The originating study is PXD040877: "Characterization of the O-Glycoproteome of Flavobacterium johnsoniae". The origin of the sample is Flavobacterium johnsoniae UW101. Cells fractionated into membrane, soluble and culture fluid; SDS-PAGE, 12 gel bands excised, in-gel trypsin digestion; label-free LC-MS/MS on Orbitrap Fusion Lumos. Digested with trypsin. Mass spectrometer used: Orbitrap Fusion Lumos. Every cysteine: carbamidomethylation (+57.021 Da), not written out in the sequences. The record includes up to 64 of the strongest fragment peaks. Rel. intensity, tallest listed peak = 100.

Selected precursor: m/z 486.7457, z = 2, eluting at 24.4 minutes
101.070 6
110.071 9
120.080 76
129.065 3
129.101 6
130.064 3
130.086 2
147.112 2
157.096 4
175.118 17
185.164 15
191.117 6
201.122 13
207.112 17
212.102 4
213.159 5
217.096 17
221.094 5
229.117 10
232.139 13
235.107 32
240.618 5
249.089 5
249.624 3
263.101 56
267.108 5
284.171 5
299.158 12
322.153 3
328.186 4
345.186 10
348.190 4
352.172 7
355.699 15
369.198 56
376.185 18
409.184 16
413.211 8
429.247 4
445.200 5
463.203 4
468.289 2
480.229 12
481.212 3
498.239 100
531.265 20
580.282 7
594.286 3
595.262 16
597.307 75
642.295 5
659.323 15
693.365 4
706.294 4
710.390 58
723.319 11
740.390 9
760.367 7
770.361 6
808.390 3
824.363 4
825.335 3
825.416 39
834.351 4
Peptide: FDLVEHGR (confidence 0.99)
Modifications: none; Calculated monoisotopic mass: 971.4825 Da; Precursor mass error: -5.8 ppm; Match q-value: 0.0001; Source protein: YobI-like P-loop NTPase domain-containing protein (Fjoh_3146, A5FF60); Position in protein: 917-924; Precursor neutral mass: 971.477 Da; Order taken from the database: none
What each peak is:
175.118,y1+
232.139,y2+
369.198,y3+
498.239,y4+
249.624,y4++
597.307,y5+
299.158,y5++
710.390,y6+
355.699,y6++
825.416,y7+
413.211,y7++
263.101,b2+
376.185,b3+
352.172,y3-NH3+
480.229,y4-H2O+
481.212,y4-NH3+
240.618,y4-H2O++
580.282,y5-NH3+
693.365,y6-NH3+
808.390,y7-NH3+
235.107,a2+
348.190,a3+
185.164,int. LV-CO
201.122,int. DL-CO
213.159,int. LV
229.117,int. DL
267.108,int. EH
328.186,int. DLV
110.071,imm(H)
120.080,imm(F)